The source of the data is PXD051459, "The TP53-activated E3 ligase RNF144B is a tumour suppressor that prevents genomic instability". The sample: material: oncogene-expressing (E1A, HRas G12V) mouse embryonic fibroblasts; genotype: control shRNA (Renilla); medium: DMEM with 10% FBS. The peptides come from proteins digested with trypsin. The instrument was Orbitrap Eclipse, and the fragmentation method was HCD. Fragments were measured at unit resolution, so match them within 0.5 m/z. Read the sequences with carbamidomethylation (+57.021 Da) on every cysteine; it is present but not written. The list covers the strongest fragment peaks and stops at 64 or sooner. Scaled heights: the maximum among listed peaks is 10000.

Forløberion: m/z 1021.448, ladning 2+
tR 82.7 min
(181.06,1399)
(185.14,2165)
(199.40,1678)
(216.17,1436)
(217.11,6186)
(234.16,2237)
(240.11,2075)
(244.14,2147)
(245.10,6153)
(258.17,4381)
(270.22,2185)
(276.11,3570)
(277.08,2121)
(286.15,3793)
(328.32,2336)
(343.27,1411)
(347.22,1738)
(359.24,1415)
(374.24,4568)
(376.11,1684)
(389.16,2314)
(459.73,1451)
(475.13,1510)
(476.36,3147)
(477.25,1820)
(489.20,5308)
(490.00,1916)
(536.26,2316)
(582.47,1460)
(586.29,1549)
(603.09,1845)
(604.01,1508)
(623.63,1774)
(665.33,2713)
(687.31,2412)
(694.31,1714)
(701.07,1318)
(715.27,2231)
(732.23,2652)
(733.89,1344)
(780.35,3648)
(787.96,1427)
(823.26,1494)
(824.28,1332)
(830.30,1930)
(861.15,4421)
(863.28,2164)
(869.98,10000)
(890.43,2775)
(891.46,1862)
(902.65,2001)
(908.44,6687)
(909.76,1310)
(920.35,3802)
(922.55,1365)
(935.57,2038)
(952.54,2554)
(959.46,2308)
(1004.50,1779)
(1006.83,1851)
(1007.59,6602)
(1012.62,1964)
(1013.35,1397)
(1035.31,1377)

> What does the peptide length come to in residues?
Length: 17 residues.

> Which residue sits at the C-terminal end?
The residue is lysine (K).

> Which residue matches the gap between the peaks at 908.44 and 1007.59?
Observed 99.15, residue mass 99.07, matched to valine (V).

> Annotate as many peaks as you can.
389.16 is y3 +LEK, 536.26 is y4 +F, 665.33 is y5 +E, 780.35 is y6 +D, 908.44 is y7 +Q, 1007.59 is y8 +V, 869.98 is y14++, 920.35 is y15++ +T, 1035.31 is b9, 258.17 is y2-H2O, 890.43 is y7-H2O, 286.15 is b3-H2O, 276.11 is y2 or a3, 1012.62 is parent-H2O++, 891.46 is y7-H2O M+1

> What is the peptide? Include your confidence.
- DSTPFEDNEVQDEFLEK [almost certain, 99%]

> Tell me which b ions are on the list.
b9.

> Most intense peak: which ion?
It is y14++ at m/z 869.98: the last 14 residues (PFEDNEVQDEFLEK), charge 2+.

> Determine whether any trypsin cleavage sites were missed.
No, none.